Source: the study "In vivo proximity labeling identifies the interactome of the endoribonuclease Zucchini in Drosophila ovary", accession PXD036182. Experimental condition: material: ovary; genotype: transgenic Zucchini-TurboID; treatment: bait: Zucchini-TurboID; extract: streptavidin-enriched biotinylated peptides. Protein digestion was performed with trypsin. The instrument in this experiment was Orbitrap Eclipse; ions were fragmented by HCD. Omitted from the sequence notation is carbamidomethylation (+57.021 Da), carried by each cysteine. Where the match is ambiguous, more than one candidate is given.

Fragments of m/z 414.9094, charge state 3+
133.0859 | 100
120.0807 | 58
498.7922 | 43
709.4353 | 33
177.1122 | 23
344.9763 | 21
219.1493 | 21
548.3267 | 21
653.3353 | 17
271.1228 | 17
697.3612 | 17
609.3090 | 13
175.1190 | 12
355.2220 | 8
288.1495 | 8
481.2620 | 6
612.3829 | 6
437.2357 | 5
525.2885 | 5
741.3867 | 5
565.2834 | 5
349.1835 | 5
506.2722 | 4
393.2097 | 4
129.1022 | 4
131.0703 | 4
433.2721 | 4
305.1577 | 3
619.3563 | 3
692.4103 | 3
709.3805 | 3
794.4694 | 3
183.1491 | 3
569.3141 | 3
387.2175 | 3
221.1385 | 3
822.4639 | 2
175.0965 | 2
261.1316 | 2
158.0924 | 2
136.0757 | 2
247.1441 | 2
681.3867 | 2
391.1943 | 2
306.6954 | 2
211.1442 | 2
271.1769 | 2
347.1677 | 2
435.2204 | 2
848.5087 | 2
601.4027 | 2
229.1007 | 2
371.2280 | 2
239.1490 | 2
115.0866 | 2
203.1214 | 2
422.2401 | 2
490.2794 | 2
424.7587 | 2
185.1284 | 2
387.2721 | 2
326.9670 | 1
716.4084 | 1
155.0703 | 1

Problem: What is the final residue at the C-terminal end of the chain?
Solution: R = arginine.

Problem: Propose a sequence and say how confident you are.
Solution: {"FVMRPPQVLR": "secure"}

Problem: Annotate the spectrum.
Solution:
imm F: 120.08
y1-17: 158.09
y1: 175.12
a2: 219.15
b2: 247.14
y2-17: 271.18
int. MR: 288.15
y5^2: 306.70
y6^2: 355.22
int. VMR: 387.22
y3: 387.27
int. PPQV: 422.24
y7-17^2: 424.76
y7^2: 433.27
y8-17^2: 490.28
y8^2: 498.79
y9^2: 548.33
y5: 612.38
y6-17: 692.41
y6: 709.44
y7-17: 848.51

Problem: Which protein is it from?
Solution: Eukaryotic translation initiation factor 2 subunit 2 (eIF2beta, P41375), residues 181 to 190.

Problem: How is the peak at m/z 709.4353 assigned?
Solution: Assignment for m/z 709.4353: y6, i.e. the last 6 residues (PPQVLR), charge 1+.